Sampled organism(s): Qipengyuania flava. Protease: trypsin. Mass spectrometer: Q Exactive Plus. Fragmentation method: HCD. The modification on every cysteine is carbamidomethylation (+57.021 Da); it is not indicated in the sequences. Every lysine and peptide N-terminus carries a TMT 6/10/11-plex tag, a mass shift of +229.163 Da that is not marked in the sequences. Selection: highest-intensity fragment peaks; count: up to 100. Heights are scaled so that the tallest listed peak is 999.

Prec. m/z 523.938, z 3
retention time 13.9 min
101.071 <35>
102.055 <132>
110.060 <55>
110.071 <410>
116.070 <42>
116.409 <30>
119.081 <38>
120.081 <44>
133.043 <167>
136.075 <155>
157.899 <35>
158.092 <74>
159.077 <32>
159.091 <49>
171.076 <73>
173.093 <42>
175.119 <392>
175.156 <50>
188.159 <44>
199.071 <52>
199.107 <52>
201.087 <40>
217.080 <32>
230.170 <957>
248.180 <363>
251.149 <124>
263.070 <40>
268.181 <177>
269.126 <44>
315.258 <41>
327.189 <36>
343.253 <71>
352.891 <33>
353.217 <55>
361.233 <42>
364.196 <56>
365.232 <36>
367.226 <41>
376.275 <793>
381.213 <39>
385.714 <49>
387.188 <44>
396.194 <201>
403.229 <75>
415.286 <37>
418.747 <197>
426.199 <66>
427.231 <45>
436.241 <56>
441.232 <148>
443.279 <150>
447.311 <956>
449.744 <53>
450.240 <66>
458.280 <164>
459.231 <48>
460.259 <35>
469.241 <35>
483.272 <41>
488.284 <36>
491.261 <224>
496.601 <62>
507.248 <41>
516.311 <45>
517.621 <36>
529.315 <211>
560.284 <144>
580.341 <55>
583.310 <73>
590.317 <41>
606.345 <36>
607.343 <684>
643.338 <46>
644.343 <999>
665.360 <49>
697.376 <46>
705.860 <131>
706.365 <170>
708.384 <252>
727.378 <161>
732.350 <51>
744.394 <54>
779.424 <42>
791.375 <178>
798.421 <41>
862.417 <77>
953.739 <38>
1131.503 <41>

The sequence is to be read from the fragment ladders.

The uncharged mass of the precursor at m/z 523.938 (3+) is 1568.792 Da.

y series (read from the C-terminus; start 19.018, water plus a proton):
y1 376.275: +357.257 = K(+229.16)
y2 447.311: +71.036 = A
y3 607.343: +160.032 = C(+57.02)
y4 708.384: +101.041 = T
y5 779.424: +71.040 = A
From: last y ion; to: whole peptide (MH+); difference: 790.38 = a gap that this step does not resolve

b series, N-terminal end first, starting from the mass of a proton (1.007):
b1 343.253: +342.246 = L/I with the terminal +229.16
b2 458.280: +115.027 = D
b3 529.315: +71.035 = A
b4 644.343: +115.028 = D
b5 791.375: +147.032 = M(+15.99)
b6 862.417: +71.042 = A

Match = LDADM(ox)ATCAK, mass (calc.) = 1568.794 Da. The mass differences alone cannot distinguish L from I.

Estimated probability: 99%
Assigned peaks: b4 (644.343), tag ion (230.170), y2 (447.311), y1 (376.275), y3 (607.343), y4 (708.384), b3 (529.315), b5 (791.375), Imm-C(cam) (133.043), b2 (458.280), b5-CH4SO (727.378), b6 (862.417), b1 (343.253), y5 (779.424), a1 (315.258), y3-NH3 (590.317), b6-CH4SO (798.421), y5-H2O 2+ (381.213)